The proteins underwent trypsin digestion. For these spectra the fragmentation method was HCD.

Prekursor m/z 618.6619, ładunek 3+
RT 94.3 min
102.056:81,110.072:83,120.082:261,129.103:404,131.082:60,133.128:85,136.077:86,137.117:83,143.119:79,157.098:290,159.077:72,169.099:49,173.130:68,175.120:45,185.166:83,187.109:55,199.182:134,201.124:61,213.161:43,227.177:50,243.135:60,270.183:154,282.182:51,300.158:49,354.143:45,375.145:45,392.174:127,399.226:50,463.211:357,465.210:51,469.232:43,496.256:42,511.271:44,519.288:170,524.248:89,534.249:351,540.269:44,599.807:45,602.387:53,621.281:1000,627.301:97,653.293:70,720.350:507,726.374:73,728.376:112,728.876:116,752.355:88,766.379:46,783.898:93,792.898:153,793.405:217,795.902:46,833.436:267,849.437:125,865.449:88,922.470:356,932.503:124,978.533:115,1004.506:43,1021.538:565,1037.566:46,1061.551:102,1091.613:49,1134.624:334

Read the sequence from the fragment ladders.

For precursor m/z 618.6619 and charge 3+: neutral mass 1852.964 Da.

Take water plus a proton (19.018) as the start and read the y series from the C-terminus:
y1 175.120: +156.102 = R
y3 392.174: +217.054 = a gap consistent with C(+57.02) + G
y4 463.211: +71.037 = A
y5 534.249: +71.038 = A
y6 621.281: +87.032 = S
y7 720.350: +99.069 = V
y8 833.436: +113.086 = L/I
y9 932.503: +99.067 = V
y10 1061.551: +129.048 = E
Subtract the last y ion from the whole peptide (MH+): 792.42 = an open gap

Series: b; read from: N-terminus; start: a proton (1.007):
b 157.098: +156.091 = a gap consistent with R, or G + V
b 270.183: +113.085 = L/I
b 399.226: +129.043 = E
b 922.470: +523.244 = an open gap
b 1021.538: +99.068 = V
b 1134.624: +113.086 = L/I

From b 399.226, y 1061.551 and the neutral mass: 394.20 = an open gap

Together the steps give (156.091 Da)LE(394.20 Da)EVLVSAA(217.054 Da)R, with each open stretch written as its mass. I and L are not distinguished.

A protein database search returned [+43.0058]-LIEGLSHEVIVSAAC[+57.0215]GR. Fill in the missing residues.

The gap of 156.091 is [+43.0058]-L, calculated 156.090.
The gap of 394.20 is GLSH, calculated 394.196.
The gap of 217.054 is C[+57.0215]G, calculated 217.052.
Total: 1852.947 Da calculated, 1852.964 Da from the precursor.

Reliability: very strong
Interpreted peaks:
y1: 175.12
y3: 392.17
y4: 463.21
y5: 534.25
y6: 621.28
y7: 720.35
y8: 833.44
y9: 932.50
y10: 1061.55
y11(2+): 599.81
y14(2+): 728.38
y15(2+): 792.90
y16(2+): 849.44
b1: 157.10
b2: 270.18
b3: 399.23
b8: 922.47
b9: 1021.54
b9(2+): 511.27
b10: 1134.62
y3-NH3: 375.15
y15-H2O(2+): 783.90
a1: 129.10
int SA-CO: 131.08
int SA: 159.08
int VS-H2O: 169.10
int LS-CO: 173.13
int VI-CO: 185.17
int VS: 187.11
int LS: 201.12
int VI: 213.16
int IE: 243.14
int IEG: 300.16
int SHE: 354.14
immonium E: 102.06
immonium H: 110.07
y14(2+) 13C: 728.88
y15(2+) 13C: 793.41